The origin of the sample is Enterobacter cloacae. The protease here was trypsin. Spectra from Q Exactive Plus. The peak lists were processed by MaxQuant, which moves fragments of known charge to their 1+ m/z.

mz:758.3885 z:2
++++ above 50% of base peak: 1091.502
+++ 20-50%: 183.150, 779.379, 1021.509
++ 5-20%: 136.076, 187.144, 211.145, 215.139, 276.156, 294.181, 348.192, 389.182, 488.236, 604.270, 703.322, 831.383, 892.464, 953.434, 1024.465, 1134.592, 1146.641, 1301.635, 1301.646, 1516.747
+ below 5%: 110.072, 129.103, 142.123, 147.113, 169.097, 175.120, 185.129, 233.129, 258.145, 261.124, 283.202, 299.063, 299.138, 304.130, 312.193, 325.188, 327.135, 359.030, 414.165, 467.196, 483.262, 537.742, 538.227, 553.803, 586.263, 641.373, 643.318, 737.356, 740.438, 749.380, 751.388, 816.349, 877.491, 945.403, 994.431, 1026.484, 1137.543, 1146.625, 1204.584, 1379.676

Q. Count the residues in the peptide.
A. 13 amino acid residues.

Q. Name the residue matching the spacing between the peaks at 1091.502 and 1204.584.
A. A residue mass of 113.084, that of leucine or isoleucine (L/I), matches the observed gap of 113.082.

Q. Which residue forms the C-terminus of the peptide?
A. Lysine, symbol K.

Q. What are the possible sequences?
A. LTPLPYQSQPDEK, probability 99%

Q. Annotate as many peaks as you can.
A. {"y1 +K": 147.11, "y2 +E": 276.16, "y4 +PD": 488.24, "y6 +SQ": 703.32, "y7 +Q": 831.38, "y9 +PY": 1091.50, "y10 +L": 1204.58, "y11 +P": 1301.64, "b2 +LT": 215.14, "b3 +P": 312.19, "y1-H2O": 129.10, "y2-H2O": 258.15, "y9-NH3++": 537.74, "b3-H2O": 294.18, "a2": 187.14, "precursor-H2O++": 749.38, "int PL-CO": 183.15, "int PL": 211.15, "int PY-CO": 233.13, "int PY": 261.12, "int PYQ": 389.18, "int PYQSQ": 604.27, "imm(Y)": 136.08}

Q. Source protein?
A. Glucarate dehydratase (TUM16652_20020, A0ABD0BTS9), residues 158 to 170 (other genes whose proteins hold it: 1).

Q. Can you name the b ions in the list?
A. b2 and b3.

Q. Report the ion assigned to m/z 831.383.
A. m/z 831.383 is identified as y7, representing the last 7 residues (QSQPDEK), charge 1+.

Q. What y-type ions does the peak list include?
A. y1, y2, y4, y6, y7, y9, y10 and y11.